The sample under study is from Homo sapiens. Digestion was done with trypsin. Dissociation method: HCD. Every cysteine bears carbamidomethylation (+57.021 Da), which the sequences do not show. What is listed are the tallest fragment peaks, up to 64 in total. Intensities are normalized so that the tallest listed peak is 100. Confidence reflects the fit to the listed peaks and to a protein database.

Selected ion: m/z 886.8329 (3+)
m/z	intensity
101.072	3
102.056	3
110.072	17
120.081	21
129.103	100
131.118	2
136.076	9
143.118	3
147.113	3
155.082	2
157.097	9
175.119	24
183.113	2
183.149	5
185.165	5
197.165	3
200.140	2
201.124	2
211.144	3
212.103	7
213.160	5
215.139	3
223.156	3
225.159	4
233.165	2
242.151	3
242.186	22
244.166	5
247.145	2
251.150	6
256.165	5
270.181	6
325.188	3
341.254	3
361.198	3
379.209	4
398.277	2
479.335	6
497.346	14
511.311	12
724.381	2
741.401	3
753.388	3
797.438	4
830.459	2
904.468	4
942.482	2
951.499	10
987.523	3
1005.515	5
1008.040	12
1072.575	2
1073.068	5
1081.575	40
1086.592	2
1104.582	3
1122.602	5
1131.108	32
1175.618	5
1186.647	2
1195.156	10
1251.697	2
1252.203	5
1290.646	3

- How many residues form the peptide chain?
  Length: 23 residues.

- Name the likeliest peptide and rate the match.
  GVLKVFLENVIRDAVTYTEHAKR [99%]

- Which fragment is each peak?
  102.056 is E immonium, 110.072 is H immonium, 120.081 is F immonium, 129.103 is a2, 136.076 is Y immonium, 157.097 is b2, 175.119 is y1, 183.113 is VT-H2O internal, 185.165 is VL-CO internal, 200.140 is AK internal, 201.124 is VT internal, 213.160 is VL internal, 242.186 is a3, 247.145 is VF internal, 270.181 is b3, 341.254 is VLK internal, 398.277 is b4, 479.335 is b5-H2O, 497.346 is b5, 511.311 is y4, 724.381 is y6-NH3, 741.401 is y6, 904.468 is y7, 951.499 is y16 2+, 1005.515 is y8, 1008.040 is y17 2+, 1072.575 is y18-H2O 2+, 1073.068 is y18-NH3 2+, 1081.575 is y18 2+, 1104.582 is y9, 1122.602 is y19-NH3 2+, 1131.108 is y19 2+, 1175.618 is y10, 1186.647 is y20-NH3 2+, 1195.156 is y20 2+, 1251.697 is y21 2+, 1252.203 is y21 2+ isotope, 1290.646 is y11

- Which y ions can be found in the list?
  y1, y4, y6, y7, y8, y9, y10, y11, y16, y17, y18, y19, y20 and y21.